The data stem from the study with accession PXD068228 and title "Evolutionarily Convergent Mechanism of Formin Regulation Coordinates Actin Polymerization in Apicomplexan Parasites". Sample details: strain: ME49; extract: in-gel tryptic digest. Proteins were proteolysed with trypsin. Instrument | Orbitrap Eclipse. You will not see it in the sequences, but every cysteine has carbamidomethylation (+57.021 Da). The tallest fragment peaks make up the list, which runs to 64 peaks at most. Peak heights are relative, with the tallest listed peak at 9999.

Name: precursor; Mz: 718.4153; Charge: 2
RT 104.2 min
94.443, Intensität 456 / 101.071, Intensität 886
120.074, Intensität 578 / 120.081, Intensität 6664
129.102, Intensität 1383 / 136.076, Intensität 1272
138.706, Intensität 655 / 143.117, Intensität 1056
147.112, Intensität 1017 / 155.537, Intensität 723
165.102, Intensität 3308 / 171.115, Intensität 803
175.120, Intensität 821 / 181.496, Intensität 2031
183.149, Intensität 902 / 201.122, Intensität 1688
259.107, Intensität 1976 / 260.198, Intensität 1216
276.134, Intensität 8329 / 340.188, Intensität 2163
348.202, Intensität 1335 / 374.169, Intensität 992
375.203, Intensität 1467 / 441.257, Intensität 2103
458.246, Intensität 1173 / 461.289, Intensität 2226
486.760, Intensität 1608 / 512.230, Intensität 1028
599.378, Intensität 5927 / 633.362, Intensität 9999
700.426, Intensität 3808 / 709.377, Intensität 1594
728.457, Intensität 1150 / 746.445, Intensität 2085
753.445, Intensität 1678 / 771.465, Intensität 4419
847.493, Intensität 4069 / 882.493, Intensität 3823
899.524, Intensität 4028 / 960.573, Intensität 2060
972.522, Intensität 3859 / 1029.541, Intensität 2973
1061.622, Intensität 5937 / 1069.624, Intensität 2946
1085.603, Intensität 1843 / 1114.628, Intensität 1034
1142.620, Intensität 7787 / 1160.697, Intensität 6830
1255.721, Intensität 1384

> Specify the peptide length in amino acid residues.
The peptide has 12 residues.

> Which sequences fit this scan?
  FQVTLTIPEFIK 0.99

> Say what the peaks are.
101.071 -> Imm-Q | 120.081 -> Imm-F | 129.102 -> y1-H2O | 147.112 -> y1 | 201.122 -> internal VT | 259.107 -> b2-NH3 | 260.198 -> y2 | 276.134 -> b2 | 340.188 -> internal IPE | 374.169 -> internal PEF | 375.203 -> b3 | 458.246 -> b4-H2O | 633.362 -> y5 | 746.445 -> y6 | 847.493 -> y7 | 960.573 -> y8 | 1061.622 -> y9 | 1160.697 -> y10

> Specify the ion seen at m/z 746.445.
The ion at m/z 746.445 is y6, corresponding to the last 6 residues (IPEFIK), charge 1+.